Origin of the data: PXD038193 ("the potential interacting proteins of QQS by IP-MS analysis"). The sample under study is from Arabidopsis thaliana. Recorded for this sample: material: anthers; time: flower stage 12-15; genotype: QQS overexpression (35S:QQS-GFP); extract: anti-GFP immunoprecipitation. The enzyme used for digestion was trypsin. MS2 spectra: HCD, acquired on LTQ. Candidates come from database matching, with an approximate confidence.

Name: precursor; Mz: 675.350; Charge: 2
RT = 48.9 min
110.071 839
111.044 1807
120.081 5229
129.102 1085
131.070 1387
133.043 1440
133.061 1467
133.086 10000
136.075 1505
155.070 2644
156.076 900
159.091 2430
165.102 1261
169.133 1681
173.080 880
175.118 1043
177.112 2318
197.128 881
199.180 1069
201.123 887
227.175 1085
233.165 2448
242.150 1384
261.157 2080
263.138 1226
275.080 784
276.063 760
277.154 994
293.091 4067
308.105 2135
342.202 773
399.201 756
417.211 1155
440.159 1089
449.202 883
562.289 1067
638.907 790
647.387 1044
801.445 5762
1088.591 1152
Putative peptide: LQINQSIIFC[Carbamidomethyl]N (confidence 75%)
Measured neutral mass: 1348.685 Da
Annotation:
ion	m/z
F immonium	120.08
y2	293.09
y1	133.06
C(cam) immonium	133.04
b2	242.15
y3	440.16
y2-H2O	275.08
y2-NH3	276.06